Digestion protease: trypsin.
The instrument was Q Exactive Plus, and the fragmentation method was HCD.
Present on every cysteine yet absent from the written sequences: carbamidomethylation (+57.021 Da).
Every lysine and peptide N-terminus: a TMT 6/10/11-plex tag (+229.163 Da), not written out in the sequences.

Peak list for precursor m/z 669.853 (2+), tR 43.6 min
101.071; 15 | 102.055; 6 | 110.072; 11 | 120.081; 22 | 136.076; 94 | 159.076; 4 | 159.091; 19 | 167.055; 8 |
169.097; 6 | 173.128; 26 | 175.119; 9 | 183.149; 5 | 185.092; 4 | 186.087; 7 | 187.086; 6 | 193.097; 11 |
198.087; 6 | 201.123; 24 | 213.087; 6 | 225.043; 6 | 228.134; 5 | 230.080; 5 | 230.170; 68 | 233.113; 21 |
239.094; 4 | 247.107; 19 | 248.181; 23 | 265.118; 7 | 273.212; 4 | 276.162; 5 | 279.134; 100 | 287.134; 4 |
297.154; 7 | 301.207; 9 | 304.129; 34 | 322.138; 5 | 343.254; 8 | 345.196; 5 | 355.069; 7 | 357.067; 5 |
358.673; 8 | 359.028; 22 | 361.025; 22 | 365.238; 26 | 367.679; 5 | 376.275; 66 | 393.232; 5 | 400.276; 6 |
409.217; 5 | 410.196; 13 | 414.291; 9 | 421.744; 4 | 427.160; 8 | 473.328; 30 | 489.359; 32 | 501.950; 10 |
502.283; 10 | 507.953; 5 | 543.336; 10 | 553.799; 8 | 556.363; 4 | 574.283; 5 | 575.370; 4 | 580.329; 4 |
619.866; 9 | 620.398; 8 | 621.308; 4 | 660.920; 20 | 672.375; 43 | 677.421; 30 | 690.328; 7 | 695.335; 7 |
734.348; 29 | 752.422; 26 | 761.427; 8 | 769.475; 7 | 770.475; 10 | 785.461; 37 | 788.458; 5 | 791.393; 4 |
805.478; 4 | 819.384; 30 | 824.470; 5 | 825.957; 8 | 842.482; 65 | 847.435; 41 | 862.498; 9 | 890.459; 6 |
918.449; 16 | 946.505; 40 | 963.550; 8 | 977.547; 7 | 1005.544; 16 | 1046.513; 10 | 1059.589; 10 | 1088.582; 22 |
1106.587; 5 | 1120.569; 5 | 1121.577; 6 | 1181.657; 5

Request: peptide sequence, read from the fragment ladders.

The precursor has m/z 669.853 and charge 2+, which gives a neutral mass of 1337.691 Da.

b series, read from the N-terminus, beginning at a proton (1.007):
b1 301.207: +300.200 = A with the terminal +229.16
b2 414.291: +113.084 = L/I
b3 543.336: +129.045 = E
b4 672.375: +129.039 = E
b5 785.461: +113.086 = L/I
b6 842.482: +57.021 = G
b7 1005.544: +163.062 = Y
b8 1106.587: +101.043 = T
(MH+ - H2O) less the final b ion: 214.10 = possibly D + V (order not shown)

Together the steps give ALEELGYT{214.10}, with each open stretch written as its mass. Any L could be I.

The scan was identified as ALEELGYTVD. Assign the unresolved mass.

214.10: VD, 214.095 by calculation
Total: 1337.692 Da calculated, 1337.691 Da from the precursor.

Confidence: confident
Matched peaks: 136.076 imm. Y, 230.170 intact tag, 842.482 b6, 672.375 b4, 785.461 b5, 304.129 int. GYT-H2O, 1088.582 b8-H2O, 233.113 y2, 1005.544 b7, 543.336 b3, 414.291 b2, 301.207 b1, 977.547 a7, 102.055 imm. E, 1106.587 b8, 322.138 int. GYT, 824.470 b6-H2O, 273.212 a1